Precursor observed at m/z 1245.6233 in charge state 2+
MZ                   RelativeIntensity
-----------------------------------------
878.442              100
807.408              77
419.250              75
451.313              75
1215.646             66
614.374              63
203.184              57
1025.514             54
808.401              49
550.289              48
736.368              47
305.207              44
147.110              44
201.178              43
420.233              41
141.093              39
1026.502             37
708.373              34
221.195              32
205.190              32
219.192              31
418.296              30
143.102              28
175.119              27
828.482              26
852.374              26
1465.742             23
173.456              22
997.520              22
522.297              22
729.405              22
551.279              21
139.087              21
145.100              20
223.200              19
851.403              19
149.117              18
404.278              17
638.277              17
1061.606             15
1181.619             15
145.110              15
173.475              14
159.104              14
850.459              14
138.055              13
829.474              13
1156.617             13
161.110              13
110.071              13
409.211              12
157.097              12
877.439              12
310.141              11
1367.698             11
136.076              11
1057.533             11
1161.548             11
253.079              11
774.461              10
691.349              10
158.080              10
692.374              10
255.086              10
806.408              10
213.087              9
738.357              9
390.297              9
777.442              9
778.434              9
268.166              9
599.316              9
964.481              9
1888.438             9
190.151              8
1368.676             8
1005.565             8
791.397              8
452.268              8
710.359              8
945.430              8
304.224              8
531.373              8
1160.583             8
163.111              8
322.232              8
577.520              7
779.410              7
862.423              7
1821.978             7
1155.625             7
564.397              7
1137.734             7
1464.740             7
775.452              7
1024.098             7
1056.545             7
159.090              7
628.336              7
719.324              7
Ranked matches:
* [iTRAQ8plex]-NMWAAFPPDVGGN[Deamidated]VDYK[iTRAQ8plex] (prob. 70%)
* [iTRAQ8plex]-NMWAAFPPDVGGNVDYK[iTRAQ8plex] as its M+1 isotope (prob. 20%)
Ion assignments for the first candidate: 136.08 Y immonium, 159.09 W immonium, 305.21 intact tag, 419.25 b1, 451.31 y1, 522.30 a2, 550.29 b2, 614.37 y2, 708.37 a3, 729.41 y3, 736.37 b3, 779.41 a4, 807.41 b4, 828.48 y4, 878.44 b5, 997.52 a6, 1025.51 b6, 1057.53 y7, 1156.62 y8, 1368.68 y10, 1465.74 y11

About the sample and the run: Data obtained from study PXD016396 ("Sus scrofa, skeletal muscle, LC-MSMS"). Source organism: Sus scrofa domesticus. Conditions of this sample: run type: fraction series; strain: Duroc x Landrace x Large White crossbred; material: longissimus dorsi skeletal muscle; multiplexed diets: control (1.31% lysine), lysine deficiency (0.83% lysine), lysine rescue, pooled reference; fraction: 14. Proteins were digested with trypsin. The instrument was Orbitrap Fusion, and the fragmentation method was HCD.